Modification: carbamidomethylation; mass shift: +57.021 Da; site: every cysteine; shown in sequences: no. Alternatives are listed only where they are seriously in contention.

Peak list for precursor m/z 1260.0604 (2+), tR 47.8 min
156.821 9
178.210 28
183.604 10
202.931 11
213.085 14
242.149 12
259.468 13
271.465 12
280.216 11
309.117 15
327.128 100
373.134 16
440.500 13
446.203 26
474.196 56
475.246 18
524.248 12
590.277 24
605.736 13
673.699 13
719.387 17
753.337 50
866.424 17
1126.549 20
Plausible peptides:
* [+26.0157]-EGNFIEGTQDFEM[+15.9949]IIYDEQAK, probability 0.40
Observed mass: 2518.106 Da
Ion assignments:
* 475.246 = y4
* 590.277 = y5
* 753.337 = y6
* 866.424 = y7
* 1126.549 = y9
* 213.085 = b2
* 327.128 = b3
* 474.196 = b4
* 309.117 = b3-H2O
* 446.203 = a4
* 373.134 = DEQ internal

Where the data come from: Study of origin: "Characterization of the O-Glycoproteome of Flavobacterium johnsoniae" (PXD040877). Material from Flavobacterium johnsoniae UW101 was analysed. Experimental condition: strain: UW101; material: soluble fraction; extract: SDS-PAGE gel bands, trypsin digest. Digestion protease: trypsin. MS used: Orbitrap Fusion Lumos.